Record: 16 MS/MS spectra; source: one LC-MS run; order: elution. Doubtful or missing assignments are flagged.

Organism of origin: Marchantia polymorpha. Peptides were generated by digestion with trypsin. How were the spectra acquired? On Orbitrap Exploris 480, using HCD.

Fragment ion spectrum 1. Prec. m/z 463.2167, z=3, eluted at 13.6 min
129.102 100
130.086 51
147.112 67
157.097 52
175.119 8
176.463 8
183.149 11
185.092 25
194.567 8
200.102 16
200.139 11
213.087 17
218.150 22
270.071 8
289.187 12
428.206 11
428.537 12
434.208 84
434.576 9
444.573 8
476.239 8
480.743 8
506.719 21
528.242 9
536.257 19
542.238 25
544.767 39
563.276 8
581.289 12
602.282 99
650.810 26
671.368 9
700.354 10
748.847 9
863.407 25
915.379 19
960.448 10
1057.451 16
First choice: SPDQQREEEAAK (good, 95%)
Modified residues: none
Explained intensity: 69%
Backbone bonds with an ion: 7 of 11
Protein match: PCI domain-containing protein (AXG93_4510s1190, A0A176WFD2)
Protein positions: 332-343
Organism: Marchantia polymorpha
Order taken from the database: Q5-E9
Annotated peaks:
mz,ion
129.102,y(1)-H2O
130.086,y(1)-NH3
147.112,y(1)
157.097,a(2)
185.092,b(2)
200.139,y(2)-H2O
213.087,internal PD
218.150,y(2)
289.187,y(3)
434.208,y(11)(3+)
480.743,y(8)(2+)
536.257,y(9)-NH3(2+)
544.767,y(9)(2+)
602.282,y(10)(2+)
650.810,y(11)(2+)

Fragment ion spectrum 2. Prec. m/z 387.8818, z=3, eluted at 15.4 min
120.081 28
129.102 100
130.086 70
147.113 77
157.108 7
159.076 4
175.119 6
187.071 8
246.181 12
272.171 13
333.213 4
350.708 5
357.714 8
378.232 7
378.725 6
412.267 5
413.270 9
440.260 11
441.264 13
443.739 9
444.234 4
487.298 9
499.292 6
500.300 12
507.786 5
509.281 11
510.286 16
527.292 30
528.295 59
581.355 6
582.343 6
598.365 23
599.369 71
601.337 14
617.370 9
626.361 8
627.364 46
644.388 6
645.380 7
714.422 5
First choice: FKDAVNSKPR (good, 90%)
Modified residues: none
Explained intensity: 13%
Backbone bonds with an ion: 7 of 9
Protein match: Uncharacterized protein (AXG93_4009s1260, A0A176W413)
Protein positions: 152-161
Organism: Marchantia polymorpha
Order taken from the database: D3-A4, S7-K8
Annotated peaks:
mz,ion
120.081,immonium F
157.108,y(1)-H2O
175.119,y(1)
272.171,y(2)
350.708,y(6)(2+)
443.739,y(8)(2+)
487.298,y(4)
507.786,y(9)(2+)
601.337,y(5)
Likely co-fragmented peptide: RPSVSVK (2+), giving y(1) 147.113, y(2) 246.181, y(3) 333.213, b(4) 440.260, b(5) 527.292, b(6) 626.361

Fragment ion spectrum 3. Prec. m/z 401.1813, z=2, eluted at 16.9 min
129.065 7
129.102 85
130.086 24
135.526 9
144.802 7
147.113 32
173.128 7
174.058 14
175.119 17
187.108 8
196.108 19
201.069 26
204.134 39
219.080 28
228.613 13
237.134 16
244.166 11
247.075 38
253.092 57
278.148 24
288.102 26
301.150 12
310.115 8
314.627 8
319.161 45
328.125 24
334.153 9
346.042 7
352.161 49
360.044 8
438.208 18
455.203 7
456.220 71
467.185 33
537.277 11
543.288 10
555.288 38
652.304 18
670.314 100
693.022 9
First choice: no reliable match

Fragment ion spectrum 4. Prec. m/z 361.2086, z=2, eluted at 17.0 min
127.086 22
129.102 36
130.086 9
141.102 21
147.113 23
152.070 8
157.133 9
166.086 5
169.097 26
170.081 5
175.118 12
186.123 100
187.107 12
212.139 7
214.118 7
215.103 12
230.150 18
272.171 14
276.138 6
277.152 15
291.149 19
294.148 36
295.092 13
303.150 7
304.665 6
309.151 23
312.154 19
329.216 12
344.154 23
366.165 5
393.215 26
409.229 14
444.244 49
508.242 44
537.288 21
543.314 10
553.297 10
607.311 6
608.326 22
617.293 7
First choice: no confident match

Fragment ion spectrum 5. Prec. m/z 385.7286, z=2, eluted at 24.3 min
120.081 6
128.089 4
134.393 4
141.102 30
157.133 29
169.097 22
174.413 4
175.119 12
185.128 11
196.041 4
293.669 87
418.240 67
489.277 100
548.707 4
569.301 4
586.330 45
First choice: LAPAGSVR (fair, 80%); or anything else (speculative, 20%)
Annotated peaks:
mz,ion
141.102,internal AP-CO
157.133,a(2)
169.097,internal AP
175.119,y(1)
185.128,b(2)
293.669,y(6)(2+)
418.240,y(4)
489.277,y(5)
569.301,y(6)-NH3
586.330,y(6)

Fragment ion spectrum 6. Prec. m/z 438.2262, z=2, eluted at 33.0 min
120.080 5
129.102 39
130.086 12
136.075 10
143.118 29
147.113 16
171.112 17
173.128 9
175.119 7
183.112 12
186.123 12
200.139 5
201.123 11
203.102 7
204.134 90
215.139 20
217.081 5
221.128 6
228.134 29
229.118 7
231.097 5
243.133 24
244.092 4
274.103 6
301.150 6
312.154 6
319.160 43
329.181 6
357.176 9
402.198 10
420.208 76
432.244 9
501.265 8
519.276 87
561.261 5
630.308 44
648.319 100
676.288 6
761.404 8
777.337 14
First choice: GGLEVTDGK (firm, 99%)
Modified residues: none
Explained intensity: 90%
Backbone bonds with an ion: 7 of 8
Order taken from the database: none
Annotated peaks:
mz,ion
129.102,y(1)-H2O
130.086,y(1)-NH3
143.118,internal GL-CO
147.113,y(1)
171.112,internal GL
173.128,internal VT-CO
183.112,internal VT-H2O
186.123,y(2)-H2O
200.139,a(3)
201.123,internal VT
204.134,y(2)
215.139,internal LE-CO
217.081,internal TD
228.134,b(3)
229.118,internal EV
243.133,internal LE
274.103,internal TDG
301.150,y(3)-H2O
319.160,y(3)
329.181,a(4)
357.176,b(4)
402.198,y(4)-H2O
420.208,y(4)
501.265,y(5)-H2O
519.276,y(5)
630.308,y(6)-H2O
648.319,y(6)
761.404,y(7)

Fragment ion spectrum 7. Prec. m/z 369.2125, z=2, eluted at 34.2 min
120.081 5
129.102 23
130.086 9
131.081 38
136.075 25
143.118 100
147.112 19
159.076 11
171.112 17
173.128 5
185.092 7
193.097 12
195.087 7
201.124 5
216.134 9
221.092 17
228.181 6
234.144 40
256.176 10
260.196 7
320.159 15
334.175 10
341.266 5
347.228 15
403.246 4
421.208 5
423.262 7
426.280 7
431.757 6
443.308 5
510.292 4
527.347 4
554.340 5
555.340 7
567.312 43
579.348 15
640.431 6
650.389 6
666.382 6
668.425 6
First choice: AVGYLSK (firm, 98%)
Modified residues: none
Explained intensity: 69%
Backbone bonds with an ion: 6 of 6
Order taken from the database: none
Annotated peaks:
mz,ion
129.102,y(1)-H2O
130.086,y(1)-NH3
136.075,immonium Y
143.118,a(2)
147.112,y(1)
171.112,b(2)
173.128,internal LS-CO
193.097,internal GY-CO
201.124,internal LS
216.134,y(2)-H2O
221.092,internal GY
234.144,y(2)
320.159,internal VGY
334.175,internal GYL
347.228,y(3)
421.208,internal GYLS
510.292,y(4)
567.312,y(5)
666.382,y(6)

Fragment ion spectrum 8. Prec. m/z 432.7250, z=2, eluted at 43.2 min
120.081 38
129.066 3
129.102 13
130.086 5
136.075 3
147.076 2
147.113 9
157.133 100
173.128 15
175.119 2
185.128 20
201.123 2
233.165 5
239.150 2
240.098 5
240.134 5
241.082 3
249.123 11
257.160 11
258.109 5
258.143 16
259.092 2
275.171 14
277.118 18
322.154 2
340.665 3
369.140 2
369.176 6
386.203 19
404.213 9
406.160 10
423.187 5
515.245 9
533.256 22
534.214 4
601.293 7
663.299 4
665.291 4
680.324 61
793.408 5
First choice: ALFEEQK (firm, 99%)
Modified residues: none
Explained intensity: 85%
Backbone bonds with an ion: 6 of 6
Order taken from the database: none
Annotated peaks:
mz,ion
120.081,immonium F
129.102,y(1)-H2O
130.086,y(1)-NH3
147.113,y(1)
157.133,a(2)
185.128,b(2)
240.098,internal EQ-H2O
241.082,internal EE-H2O
249.123,internal FE-CO
257.160,y(2)-H2O
258.109,internal EQ
258.143,y(2)-NH3
259.092,internal EE
275.171,y(2)
277.118,internal FE
340.665,y(5)(2+)
386.203,y(3)-H2O
404.213,y(3)
406.160,internal FEE
515.245,y(4)-H2O
533.256,y(4)
663.299,y(5)-NH3
680.324,y(5)
793.408,y(6)

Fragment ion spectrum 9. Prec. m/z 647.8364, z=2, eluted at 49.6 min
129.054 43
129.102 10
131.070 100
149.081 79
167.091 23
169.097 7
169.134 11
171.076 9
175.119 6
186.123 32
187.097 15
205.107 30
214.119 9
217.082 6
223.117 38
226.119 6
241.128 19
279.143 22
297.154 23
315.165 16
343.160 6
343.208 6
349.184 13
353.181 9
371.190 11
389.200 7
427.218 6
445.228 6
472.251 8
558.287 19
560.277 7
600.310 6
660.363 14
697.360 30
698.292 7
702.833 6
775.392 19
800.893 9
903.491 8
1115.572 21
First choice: unknown

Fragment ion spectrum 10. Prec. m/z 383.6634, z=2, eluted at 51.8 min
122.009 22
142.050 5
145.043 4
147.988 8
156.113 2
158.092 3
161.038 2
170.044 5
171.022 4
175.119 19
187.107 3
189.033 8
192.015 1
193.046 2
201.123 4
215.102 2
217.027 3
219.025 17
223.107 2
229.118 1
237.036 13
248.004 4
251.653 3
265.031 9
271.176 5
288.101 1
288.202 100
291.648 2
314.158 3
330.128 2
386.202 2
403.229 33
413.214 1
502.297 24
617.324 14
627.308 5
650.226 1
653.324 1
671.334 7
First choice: no reliable match

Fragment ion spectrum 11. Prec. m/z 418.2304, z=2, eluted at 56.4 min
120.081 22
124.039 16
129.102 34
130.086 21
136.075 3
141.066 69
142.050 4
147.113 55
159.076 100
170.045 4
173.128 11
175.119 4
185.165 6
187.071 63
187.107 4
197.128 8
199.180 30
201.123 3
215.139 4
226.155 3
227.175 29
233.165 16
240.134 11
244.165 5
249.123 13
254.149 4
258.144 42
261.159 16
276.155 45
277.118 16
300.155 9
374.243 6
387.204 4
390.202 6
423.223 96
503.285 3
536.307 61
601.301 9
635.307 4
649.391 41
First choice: GEIIFEK (good, 85%); or anything else (speculative, 15%)
Modified residues: none
Explained intensity: 80%
Backbone bonds with an ion: 5 of 6
Protein match: 50S ribosomal protein L31 (AXG93_167s1390, A0A176WNA1)
Protein positions: 120-126
Organism: Marchantia polymorpha
Order taken from the database: G1-E2
Annotated peaks:
mz,ion
120.081,immonium F
129.102,y(1)-H2O
130.086,y(1)-NH3
147.113,y(1)
159.076,a(2)
187.071,b(2)
199.180,internal II-CO
227.175,internal II
233.165,internal IF-CO
249.123,internal FE-CO
258.144,y(2)-H2O
261.159,internal IF
276.155,y(2)
277.118,internal FE
300.155,b(3)
374.243,internal IIF
390.202,internal IFE
423.223,y(3)
503.285,internal EIIF
536.307,y(4)
649.391,y(5)

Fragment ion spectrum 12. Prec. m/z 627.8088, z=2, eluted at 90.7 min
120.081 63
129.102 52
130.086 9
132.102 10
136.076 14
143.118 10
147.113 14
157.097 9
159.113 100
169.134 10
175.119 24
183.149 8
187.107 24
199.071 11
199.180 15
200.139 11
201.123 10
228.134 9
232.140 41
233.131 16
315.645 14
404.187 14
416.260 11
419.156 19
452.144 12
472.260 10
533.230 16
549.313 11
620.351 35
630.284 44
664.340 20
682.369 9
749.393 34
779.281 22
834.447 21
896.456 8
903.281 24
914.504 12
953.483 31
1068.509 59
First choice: SVDGFEGFGALR (firm, 99%)
Modified residues: none
Explained intensity: 44%
Backbone bonds with an ion: 7 of 11
Order taken from the database: S1-V2, G7-F8, G9-L11
Annotated peaks:
mz,ion
120.081,immonium F
159.113,a(2)
175.119,y(1)
187.107,b(2)
416.260,y(4)
620.351,y(6)
749.393,y(7)
896.456,y(8)
953.483,y(9)
1068.509,y(10)

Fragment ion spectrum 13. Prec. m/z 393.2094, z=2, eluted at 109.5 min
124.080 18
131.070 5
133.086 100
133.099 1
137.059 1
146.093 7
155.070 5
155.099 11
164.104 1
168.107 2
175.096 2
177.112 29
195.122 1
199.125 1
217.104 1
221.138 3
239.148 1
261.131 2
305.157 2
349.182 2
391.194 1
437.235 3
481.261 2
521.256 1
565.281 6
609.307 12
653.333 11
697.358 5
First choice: no reliable match

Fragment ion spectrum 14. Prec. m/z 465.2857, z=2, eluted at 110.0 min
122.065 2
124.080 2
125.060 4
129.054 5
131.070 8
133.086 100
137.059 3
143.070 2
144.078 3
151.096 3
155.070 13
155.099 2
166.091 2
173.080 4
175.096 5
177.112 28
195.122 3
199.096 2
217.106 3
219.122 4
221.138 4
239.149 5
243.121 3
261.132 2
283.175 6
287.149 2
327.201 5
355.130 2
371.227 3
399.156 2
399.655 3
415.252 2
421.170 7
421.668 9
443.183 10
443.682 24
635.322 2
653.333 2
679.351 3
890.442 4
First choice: no confident match

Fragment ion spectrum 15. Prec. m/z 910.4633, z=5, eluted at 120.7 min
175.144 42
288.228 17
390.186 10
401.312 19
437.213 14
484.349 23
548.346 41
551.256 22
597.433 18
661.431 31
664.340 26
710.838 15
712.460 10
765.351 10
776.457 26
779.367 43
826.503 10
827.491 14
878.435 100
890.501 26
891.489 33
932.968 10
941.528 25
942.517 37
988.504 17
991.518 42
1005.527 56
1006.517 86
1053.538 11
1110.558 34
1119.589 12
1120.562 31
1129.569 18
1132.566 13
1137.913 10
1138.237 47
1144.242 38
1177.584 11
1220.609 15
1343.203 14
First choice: none found

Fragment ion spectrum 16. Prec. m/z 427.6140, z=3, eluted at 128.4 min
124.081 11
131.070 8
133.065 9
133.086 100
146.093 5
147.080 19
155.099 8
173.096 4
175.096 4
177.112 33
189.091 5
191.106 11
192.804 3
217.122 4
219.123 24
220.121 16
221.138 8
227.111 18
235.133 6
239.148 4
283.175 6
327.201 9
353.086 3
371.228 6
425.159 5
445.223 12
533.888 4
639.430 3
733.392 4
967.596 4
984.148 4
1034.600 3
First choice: unassigned